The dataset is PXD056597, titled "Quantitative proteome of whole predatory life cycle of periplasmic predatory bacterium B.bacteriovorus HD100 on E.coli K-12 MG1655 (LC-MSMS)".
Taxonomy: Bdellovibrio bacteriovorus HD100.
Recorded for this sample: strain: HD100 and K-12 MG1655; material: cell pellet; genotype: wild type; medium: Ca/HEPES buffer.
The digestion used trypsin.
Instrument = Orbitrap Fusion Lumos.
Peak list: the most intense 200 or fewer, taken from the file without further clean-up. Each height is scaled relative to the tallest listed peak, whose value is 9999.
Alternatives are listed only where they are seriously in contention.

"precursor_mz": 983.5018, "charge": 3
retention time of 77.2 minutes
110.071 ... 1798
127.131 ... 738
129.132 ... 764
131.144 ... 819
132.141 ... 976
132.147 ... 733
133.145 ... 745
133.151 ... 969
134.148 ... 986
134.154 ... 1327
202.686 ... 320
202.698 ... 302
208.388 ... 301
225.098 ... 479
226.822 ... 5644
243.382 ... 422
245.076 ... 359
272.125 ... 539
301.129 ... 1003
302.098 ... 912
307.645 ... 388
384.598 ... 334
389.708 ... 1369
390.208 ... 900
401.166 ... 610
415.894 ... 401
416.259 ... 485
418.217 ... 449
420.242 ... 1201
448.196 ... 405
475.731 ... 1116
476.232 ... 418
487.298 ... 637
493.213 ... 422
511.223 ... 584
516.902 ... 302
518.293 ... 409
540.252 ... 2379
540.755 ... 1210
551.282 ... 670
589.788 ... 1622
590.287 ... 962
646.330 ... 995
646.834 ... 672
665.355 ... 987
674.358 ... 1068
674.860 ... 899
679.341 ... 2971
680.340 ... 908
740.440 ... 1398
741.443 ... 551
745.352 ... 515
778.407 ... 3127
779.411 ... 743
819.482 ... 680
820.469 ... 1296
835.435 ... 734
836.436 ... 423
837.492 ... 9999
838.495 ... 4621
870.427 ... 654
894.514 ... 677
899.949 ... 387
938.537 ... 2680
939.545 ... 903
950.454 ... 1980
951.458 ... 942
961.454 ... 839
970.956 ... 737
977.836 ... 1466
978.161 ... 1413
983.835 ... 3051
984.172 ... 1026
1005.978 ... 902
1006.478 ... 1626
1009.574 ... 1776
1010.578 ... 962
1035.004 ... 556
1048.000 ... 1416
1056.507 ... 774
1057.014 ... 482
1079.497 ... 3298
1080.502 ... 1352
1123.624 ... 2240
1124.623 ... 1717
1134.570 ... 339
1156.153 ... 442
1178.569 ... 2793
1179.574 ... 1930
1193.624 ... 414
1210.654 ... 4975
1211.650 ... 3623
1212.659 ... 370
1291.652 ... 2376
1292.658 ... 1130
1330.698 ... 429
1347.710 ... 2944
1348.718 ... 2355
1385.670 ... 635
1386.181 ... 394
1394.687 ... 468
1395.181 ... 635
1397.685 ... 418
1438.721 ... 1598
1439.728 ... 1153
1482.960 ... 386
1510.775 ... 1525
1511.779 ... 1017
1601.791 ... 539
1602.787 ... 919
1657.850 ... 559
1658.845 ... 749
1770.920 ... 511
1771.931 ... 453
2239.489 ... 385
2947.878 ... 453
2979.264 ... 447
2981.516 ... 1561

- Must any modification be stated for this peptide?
  Yes, this peptide has a TMTpro tag on the N-terminus.

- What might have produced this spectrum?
  1. [+304.2071]-DMQVGDEVLFYHSNATPPGVAGIAR [very high]

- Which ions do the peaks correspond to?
  110.071 → Imm-H
127.131 → reporter
129.132 → reporter
131.144 → reporter
132.141 → reporter
132.147 → reporter
133.145 → reporter
133.151 → reporter
134.148 → reporter
134.154 → reporter
225.098 → HS internal
245.076 → DE internal
272.125 → VGD internal
301.129 → YH internal
302.098 → GDE internal
401.166 → VGDE internal
416.259 → y4
420.242 → b1
448.196 → FYH internal
487.298 → y5
551.282 → b2
665.355 → y14-H2O²⁺
674.358 → y14²⁺
674.860 → y14²⁺ iso1
679.341 → b3
680.340 → b3 iso1
740.440 → y8
741.443 → y8 iso1
778.407 → b4
779.411 → b4 iso1
820.469 → y9-NH3
835.435 → b5
836.436 → b5 iso1
837.492 → y9
838.495 → y9 iso1
938.537 → y10
939.545 → y10 iso1
950.454 → b6
951.458 → b6 iso1
961.454 → b14-H2O²⁺
977.836 → precursor-NH3³⁺
1005.978 → b15²⁺
1006.478 → b15²⁺ iso1
1009.574 → y11
1010.578 → y11 iso1
1048.000 → b16-NH3²⁺
1056.507 → b16²⁺
1057.014 → b16²⁺ iso1
1079.497 → b7
1080.502 → b7 iso1
1123.624 → y12
1124.623 → y12 iso1
1178.569 → b8
1179.574 → b8 iso1
1193.624 → y13-NH3
1210.654 → y13
1211.650 → y13 iso1
1212.659 → y13 iso2
1291.652 → b9
1292.658 → b9 iso1
1330.698 → y14-NH3
1347.710 → y14
1348.718 → y14 iso1
1438.721 → b10
1439.728 → b10 iso1
1510.775 → y15
1511.779 → y15 iso1
1601.791 → b11
1602.787 → b11 iso1
1657.850 → y16
1658.845 → y16 iso1
1770.920 → y17
1771.931 → y17 iso1

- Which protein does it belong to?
  EVE domain-containing protein (Bd1315, Q6MNE3), residues 41 to 65.

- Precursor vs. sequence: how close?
  Taking 983.5014 as the calculated m/z, the error equals +0.4 ppm.

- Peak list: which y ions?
  y4, y5, y8, y9, y10, y11, y12, y13, y14, y15, y16 and y17.

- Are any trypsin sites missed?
  No site was missed.